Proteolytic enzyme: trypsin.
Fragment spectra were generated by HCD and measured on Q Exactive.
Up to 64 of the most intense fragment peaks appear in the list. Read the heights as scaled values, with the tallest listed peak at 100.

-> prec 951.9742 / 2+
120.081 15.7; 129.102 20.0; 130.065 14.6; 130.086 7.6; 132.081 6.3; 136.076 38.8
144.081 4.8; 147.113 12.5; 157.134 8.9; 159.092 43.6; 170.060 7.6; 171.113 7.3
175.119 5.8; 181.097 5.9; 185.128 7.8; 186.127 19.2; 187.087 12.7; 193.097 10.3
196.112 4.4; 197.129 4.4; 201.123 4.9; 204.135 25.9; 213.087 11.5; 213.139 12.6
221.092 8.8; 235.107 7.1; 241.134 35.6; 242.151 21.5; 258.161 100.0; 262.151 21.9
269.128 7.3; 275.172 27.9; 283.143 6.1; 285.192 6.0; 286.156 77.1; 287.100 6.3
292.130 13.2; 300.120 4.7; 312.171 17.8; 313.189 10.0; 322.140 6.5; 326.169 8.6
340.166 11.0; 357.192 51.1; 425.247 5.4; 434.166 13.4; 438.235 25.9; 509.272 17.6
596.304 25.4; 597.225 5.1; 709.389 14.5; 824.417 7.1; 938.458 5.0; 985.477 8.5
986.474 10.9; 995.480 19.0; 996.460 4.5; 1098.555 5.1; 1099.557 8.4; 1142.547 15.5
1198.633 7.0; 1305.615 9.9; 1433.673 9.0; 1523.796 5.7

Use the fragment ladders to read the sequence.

Precursor m/z 951.9742, charge 2+, neutral mass 1901.934 Da.

y ions, from the C-terminus, starting at water plus a proton (19.018):
y1 147.113: +128.095 = K
y2 204.135: +57.022 = G
y3 275.172: +71.037 = A
y4 438.235: +163.063 = Y
y5 509.272: +71.037 = A
y6 596.304: +87.032 = S
y7 709.389: +113.085 = L/I
y8 824.417: +115.028 = D
y9 938.458: +114.041 = N
y10 995.480: +57.022 = G
y11 1142.547: +147.067 = F
y12 1305.615: +163.068 = Y
y ion 1433.673: +128.058 = a gap that may be Q, or A + G (this step gives no order)
Last y ion to MH+: 469.27 = a stretch of undetermined residues

b ladder from the N-terminus, baseline proton = 1.007:
b2 286.156: +285.149 = a gap that may be E + R, or V + W (this step gives no order)
b3 357.192: +71.036 = A

b 357.192 plus y 1433.673 differs from the neutral mass plus two protons by 113.08 = L/I

The steps fix [285.149 Da]AL[128.058 Da]YFGNDLSAYAGK, where a mass stands for residues that they leave open. Leu and Ile weigh the same, so both are written L.

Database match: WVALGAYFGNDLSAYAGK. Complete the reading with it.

285.149 Da is WV, whose residues add up to 285.148.
128.058 Da is GA, whose residues add up to 128.059.
Calculated mass 1901.931 Da; observed 1901.934 Da.

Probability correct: 99%
Labelled peaks: 147.113 (y1), 204.135 (y2), 275.172 (y3), 438.235 (y4), 509.272 (y5), 596.304 (y6), 709.389 (y7), 824.417 (y8), 938.458 (y9), 995.480 (y10), 1142.547 (y11), 1305.615 (y12), 1433.673 (y14), 286.156 (b2), 357.192 (b3), 129.102 (y1-H2O), 130.086 (y1-NH3), 258.161 (a2), 157.134 (internal AL-CO), 171.113 (internal VA), 185.128 (internal AL), 201.123 (internal LS), 235.107 (internal AY), 242.151 (internal ALG), 287.100 (internal GND), 292.130 (internal GAY), 313.189 (internal ALGA), 322.140 (internal SAY), 434.166 (internal FGND), 120.081 (immonium F), 136.076 (immonium Y), 159.092 (immonium W)